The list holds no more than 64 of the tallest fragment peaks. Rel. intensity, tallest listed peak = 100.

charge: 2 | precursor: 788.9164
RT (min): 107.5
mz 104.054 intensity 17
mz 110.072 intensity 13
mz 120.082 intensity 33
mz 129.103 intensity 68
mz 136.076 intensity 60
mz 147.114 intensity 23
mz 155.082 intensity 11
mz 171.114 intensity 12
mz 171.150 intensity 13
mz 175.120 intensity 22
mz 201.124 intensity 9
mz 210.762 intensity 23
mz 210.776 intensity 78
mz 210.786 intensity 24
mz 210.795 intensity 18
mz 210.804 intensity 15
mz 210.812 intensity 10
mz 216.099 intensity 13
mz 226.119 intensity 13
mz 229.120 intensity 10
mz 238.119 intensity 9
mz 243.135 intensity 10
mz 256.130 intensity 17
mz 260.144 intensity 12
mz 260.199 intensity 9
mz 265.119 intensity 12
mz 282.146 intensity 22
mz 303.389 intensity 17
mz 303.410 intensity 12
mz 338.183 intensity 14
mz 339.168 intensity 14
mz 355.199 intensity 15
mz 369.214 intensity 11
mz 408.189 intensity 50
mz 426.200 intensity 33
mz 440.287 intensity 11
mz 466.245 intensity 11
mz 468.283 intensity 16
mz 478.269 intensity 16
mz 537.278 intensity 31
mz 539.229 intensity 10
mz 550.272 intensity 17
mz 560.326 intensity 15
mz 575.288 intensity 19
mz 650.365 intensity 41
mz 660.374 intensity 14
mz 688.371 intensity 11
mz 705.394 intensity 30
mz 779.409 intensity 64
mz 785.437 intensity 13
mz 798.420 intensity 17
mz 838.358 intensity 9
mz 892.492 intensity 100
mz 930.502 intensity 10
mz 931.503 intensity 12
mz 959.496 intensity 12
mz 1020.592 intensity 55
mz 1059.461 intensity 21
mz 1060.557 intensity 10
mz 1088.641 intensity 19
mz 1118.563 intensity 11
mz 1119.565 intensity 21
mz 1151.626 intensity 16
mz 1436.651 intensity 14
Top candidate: (pyro)-QVAGSMKLELAQYR
Match confidence: very high, 99%
PTMs: cyclisation to pyroglutamate on the N-terminus | Molecular formula: C69H113N19O21S | Precursor mass error: +6.5 ppm | Matched intensity: 46% | Bond coverage: 11 of 13 | Taxon: Drosophila melanogaster | Precursor neutral mass: 1575.818 Da | Order taken from the database: Q1-A3
Identified fragments:
mz,ion
892.49,y_7+
779.41,y_6+
136.08,immonium Y
1020.59,y_8+
408.19,b_5-H2O+
650.37,y_5+
426.20,b_5+
537.28,y_4+
175.12,y_1+
282.15,b_3+
798.42,b_8+
104.05,immonium M
1151.63,y_9+
339.17,b_4+
338.18,y_2+
216.10,int(AGS)
171.11,int(VA)
265.12,b_3-NH3+
260.14,int(MK)
466.25,y_3+
539.23,b_6-H2O+
243.14,int(LE)

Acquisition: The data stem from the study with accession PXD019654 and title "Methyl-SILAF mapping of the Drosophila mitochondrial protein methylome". The sample originates from Drosophila melanogaster. Cleaved with trypsin. Peptide fragmentation: HCD.